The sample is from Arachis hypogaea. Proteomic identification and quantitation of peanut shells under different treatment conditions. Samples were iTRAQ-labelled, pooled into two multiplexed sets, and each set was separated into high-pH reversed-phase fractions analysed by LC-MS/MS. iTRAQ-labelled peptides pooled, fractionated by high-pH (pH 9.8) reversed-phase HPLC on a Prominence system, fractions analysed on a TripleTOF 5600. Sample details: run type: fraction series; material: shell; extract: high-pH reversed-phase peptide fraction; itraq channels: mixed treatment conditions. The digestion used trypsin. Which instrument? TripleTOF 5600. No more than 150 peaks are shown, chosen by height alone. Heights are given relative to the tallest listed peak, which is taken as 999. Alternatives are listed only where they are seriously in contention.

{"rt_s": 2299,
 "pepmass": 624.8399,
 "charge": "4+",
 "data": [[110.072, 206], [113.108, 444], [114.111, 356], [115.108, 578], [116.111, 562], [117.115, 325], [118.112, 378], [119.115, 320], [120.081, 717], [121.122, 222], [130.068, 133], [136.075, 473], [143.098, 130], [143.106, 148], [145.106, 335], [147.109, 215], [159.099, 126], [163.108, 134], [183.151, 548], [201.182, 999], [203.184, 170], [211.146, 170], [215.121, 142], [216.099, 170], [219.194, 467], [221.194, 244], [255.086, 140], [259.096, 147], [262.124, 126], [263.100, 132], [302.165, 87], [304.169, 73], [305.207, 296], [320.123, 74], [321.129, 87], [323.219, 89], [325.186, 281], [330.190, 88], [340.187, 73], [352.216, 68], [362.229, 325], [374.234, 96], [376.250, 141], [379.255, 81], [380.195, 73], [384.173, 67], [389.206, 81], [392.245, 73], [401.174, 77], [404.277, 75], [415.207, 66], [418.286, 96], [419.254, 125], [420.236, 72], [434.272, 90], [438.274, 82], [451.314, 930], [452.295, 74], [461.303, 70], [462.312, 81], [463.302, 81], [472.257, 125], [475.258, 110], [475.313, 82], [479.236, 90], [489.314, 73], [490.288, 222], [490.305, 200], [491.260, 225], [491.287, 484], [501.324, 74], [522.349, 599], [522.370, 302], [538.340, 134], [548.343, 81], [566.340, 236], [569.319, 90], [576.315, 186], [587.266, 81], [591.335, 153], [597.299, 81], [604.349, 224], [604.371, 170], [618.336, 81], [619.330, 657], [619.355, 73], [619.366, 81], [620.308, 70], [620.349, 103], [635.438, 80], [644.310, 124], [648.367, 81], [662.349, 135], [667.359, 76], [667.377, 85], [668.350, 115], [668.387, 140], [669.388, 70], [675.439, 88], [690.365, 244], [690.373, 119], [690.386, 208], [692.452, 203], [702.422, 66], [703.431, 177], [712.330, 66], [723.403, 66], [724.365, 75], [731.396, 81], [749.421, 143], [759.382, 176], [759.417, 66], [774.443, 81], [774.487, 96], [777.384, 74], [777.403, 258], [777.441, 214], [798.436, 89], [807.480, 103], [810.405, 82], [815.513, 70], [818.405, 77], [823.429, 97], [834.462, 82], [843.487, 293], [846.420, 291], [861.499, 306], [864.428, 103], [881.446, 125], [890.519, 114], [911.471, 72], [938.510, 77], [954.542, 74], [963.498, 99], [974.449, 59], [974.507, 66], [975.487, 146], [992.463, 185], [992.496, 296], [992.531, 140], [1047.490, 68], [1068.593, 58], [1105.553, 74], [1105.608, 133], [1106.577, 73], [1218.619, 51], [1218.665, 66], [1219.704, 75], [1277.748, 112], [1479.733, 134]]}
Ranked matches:
- (itraq8)-GQEASSQILPINFDGLAK(itraq8) (firm, 99%)
Elemental formula: C97[13C]14H182N28[15N]2O34
Precursor error: -21.6 ppm
Fragment annotation: 113.108 tag reporter, 114.111 tag reporter, 115.108 tag reporter, 116.111 tag reporter, 117.115 tag reporter, 118.112 tag reporter, 119.115 tag reporter, 121.122 tag reporter, 305.207 whole tag, 320.123 internal FDG, 325.186 internal PIN, 362.229 b1, 451.314 y1, 490.288 b2, 522.349 y2, 591.335 y8²⁺, 619.330 b3, 620.349 precursor-H2O⁴⁺, 635.438 y3, 690.373 b4, 692.452 y4, 759.382 b5-H2O, 777.403 b5, 807.480 y5, 846.420 b6-H2O, 864.428 b6, 954.542 y6, 992.496 b7, 1068.593 y7, 1105.553 b8, 1218.665 b9